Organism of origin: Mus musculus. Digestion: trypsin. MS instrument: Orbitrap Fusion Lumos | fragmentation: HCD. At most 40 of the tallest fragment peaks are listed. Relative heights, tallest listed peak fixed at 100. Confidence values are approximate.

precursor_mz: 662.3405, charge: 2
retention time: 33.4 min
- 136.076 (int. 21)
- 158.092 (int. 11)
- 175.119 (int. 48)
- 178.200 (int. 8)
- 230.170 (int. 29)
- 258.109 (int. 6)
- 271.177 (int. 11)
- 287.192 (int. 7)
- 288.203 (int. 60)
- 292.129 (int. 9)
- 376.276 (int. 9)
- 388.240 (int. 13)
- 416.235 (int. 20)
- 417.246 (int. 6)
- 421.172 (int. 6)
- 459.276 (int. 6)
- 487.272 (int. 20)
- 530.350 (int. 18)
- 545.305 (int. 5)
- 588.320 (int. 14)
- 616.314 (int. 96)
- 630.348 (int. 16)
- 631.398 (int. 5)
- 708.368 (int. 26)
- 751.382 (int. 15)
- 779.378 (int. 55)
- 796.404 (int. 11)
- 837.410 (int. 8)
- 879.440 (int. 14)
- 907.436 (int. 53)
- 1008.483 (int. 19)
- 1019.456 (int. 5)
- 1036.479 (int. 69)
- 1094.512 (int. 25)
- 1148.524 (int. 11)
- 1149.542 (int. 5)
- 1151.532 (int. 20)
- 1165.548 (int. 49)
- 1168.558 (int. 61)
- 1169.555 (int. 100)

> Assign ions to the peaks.
b4 616.31, b7 1036.48, y2 288.20, b5 779.38, b6 907.44, y1 175.12, cleaved tag 230.17, y5 708.37, Y immonium 136.08, b3 487.27, b2 416.24, a7 1008.48, a5 751.38, a4 588.32, a6 879.44, a2 388.24, y2-NH3 271.18, y1-NH3 158.09, internal YQ 292.13, y6 837.41, b1 287.19, internal QE 258.11, internal EYQ 421.17, y3 417.25, a3 459.28, b7-NH3 1019.46, y4 545.31

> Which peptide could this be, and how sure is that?
(tmt)-GEAEYQEIR (high)

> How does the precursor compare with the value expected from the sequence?
m/z (calc) = 662.3407; error = -0.4 ppm.